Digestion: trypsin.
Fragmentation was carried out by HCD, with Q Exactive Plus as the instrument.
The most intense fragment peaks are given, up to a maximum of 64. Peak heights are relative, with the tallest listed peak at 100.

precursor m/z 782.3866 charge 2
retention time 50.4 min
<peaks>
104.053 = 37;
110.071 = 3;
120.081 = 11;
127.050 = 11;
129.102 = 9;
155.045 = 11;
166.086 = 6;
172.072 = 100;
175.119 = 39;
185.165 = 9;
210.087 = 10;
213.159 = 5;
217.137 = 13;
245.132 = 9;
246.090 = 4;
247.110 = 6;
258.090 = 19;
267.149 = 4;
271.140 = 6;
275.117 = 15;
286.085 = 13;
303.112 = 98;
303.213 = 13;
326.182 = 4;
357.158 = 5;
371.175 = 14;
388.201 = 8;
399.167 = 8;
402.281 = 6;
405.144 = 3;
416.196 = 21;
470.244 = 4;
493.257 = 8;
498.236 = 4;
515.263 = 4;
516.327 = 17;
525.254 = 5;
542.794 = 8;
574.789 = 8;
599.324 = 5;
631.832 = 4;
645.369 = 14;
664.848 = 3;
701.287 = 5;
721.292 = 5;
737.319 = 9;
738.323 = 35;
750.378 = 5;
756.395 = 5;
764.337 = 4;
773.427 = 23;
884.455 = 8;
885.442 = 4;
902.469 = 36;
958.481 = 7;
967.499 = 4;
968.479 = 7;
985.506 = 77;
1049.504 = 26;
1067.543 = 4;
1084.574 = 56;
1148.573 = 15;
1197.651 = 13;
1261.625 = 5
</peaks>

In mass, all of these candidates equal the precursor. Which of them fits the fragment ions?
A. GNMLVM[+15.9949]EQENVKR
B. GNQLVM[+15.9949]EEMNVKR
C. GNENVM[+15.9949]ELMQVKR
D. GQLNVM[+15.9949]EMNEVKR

Pick A, GNMLVM[+15.9949]EQENVKR. Matched b and y ions by option: 15 for A, 5 for B, 4 for C and 4 for D.

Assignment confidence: very high
What each peak is: Imm-M (104.053) | b2-NH3 (155.045) | b2 (172.072) | y1 (175.119) | int. LV-CO (185.165) | int. LV (213.159) | int. ML-CO (217.137) | int. ML (245.132) | int. NM (246.090) | int. VM[+15.9949] (247.110) | a3 (275.117) | b3-NH3 (286.085) | b3 (303.112) | y2 (303.213) | a4 (388.201) | b4-NH3 (399.167) | y3 (402.281) | int. M[+15.9949]EQ (405.144) | b4 (416.196) | y8-CH4SO(2+) (493.257) | b5-NH3 (498.236) | b5 (515.263) | y4 (516.327) | y8(2+) (525.254) | y9-CH4SO(2+) (542.794) | y9(2+) (574.789) | y5 (645.369) | y6-NH3 (756.395) | y6 (773.427) | y7-H2O (884.455) | y7-NH3 (885.442) | y7 (902.469) | y8-CH4SO (985.506) | y8 (1049.504) | y9-CH4SO (1084.574) | y9 (1148.573) | y10-CH4SO (1197.651)